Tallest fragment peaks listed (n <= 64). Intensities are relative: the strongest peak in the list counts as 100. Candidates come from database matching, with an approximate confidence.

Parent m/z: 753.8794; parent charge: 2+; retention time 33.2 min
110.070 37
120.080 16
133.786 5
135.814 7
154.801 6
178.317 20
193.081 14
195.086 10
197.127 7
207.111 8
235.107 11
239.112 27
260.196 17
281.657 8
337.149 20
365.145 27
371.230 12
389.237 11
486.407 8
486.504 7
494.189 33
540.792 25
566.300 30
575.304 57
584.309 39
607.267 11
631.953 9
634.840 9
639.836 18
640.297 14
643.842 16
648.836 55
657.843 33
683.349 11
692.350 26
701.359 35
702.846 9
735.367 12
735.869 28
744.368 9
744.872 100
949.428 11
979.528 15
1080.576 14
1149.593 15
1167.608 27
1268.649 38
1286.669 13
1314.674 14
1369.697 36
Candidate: HTTLRPTTATSFSS
Conf.: 85%
Alternative assignments: HTLTRPTTATSFSS - 15%
Modifications: none
Precursor error: -2.1 ppm
Share of listed intensity explained: 62%
Bonds covered: 7 of 13
Termini: one end was not made by the enzyme
Order taken from the database: T3-A9
Annotation, assuming the first:
110.070 37 immonium H
120.080 16 immonium F
133.786 5 unknown
135.814 7 unknown
154.801 6 unknown
178.317 20 unknown
193.081 14 y2
195.086 10 unknown
197.127 7 unknown
207.111 8 internal SF-CO
235.107 11 internal SF
239.112 27 b2
260.196 17 unknown
281.657 8 unknown
337.149 20 unknown
365.145 27 unknown
371.230 12 unknown
389.237 11 unknown
486.407 8 unknown
486.504 7 unknown
494.189 33 unknown
540.792 25 b10++
566.300 30 unknown
575.304 57 b11-H2O++
584.309 39 b11++
607.267 11 unknown
631.953 9 unknown
634.840 9 unknown
639.836 18 unknown
640.297 14 unknown
643.842 16 unknown
648.836 55 b12-H2O++
657.843 33 b12++
683.349 11 unknown
692.350 26 b13-H2O++
701.359 35 b13++
702.846 9 unknown
735.367 12 unknown
735.869 28 unknown
744.368 9 unknown
744.872 100 parent-H2O++
949.428 11 unknown
979.528 15 b9
1080.576 14 b10
1149.593 15 b11-H2O
1167.608 27 b11
1268.649 38 y12
1286.669 13 unknown
1314.674 14 b12
1369.697 36 y13

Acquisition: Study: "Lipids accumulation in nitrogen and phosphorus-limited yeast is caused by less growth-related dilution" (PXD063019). Species listed for the study: Yarrowia lipolytica and Rhodotorula toruloides. Proteins were digested with trypsin. Fragmentation type: HCD.